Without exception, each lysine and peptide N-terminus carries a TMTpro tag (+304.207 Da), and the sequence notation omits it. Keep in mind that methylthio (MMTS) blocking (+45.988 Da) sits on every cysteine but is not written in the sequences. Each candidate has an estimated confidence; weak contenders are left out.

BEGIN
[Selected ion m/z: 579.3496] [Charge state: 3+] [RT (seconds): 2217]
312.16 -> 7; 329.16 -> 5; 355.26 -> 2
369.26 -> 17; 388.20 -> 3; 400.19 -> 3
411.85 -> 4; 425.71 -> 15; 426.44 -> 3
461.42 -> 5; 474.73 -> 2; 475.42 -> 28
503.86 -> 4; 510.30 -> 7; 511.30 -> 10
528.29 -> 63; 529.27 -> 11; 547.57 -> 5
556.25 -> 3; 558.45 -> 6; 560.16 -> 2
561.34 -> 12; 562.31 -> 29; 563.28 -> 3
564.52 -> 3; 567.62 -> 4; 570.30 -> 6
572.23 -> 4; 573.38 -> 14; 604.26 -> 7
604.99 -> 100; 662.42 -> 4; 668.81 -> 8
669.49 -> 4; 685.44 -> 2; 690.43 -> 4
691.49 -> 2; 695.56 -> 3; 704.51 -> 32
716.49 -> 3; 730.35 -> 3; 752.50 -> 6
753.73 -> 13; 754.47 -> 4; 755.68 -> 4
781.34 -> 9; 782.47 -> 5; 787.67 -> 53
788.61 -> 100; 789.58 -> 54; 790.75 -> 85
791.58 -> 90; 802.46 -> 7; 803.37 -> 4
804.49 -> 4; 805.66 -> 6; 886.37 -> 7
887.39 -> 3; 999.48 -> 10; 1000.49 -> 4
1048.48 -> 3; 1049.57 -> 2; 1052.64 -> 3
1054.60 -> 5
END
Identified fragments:
mz,ion
329.16,y(3) +PGR
400.19,y(4) +A
528.29,y(5) +Q
730.35,y(7) +SD
886.37,y(9) +VG
999.48,y(10) +L
369.26,b(1)^2 +K
425.71,b(2)^2 +L
475.42,b(3)^2 +V
604.99,b(6)^2 +GSD
668.81,b(7)^2 +Q
704.51,b(8)^2 +A
781.34,b(10)^2 +PG
511.30,y(5)-NH3
573.38,prec-H2O^3
529.27,y(5)+i
887.39,y(9)+i
1000.49,y(10)+i
Leading candidate: KLVGSDQAPGR, 99%
Modifications: only the fixed ones
Elemental formula: C63[13C]14H132N18[15N]4O22
Mass error: +1.8 ppm
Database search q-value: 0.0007
From protein: Rab-like protein 6 (RABL6, Q3YEC7)
Organism: Homo sapiens

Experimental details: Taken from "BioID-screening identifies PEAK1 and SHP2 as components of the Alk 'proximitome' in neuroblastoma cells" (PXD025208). The specimen is from Homo sapiens. Sample details: strain: neuroblastoma cell line expressing inducible ALK-BirA*; material: cells; extract: streptavidin pull-down of biotinylated proteins. The proteins had been digested by trypsin. The instrument in this experiment was Orbitrap Fusion Lumos; ions were fragmented by CID. Fragment tolerance: 0.5 m/z.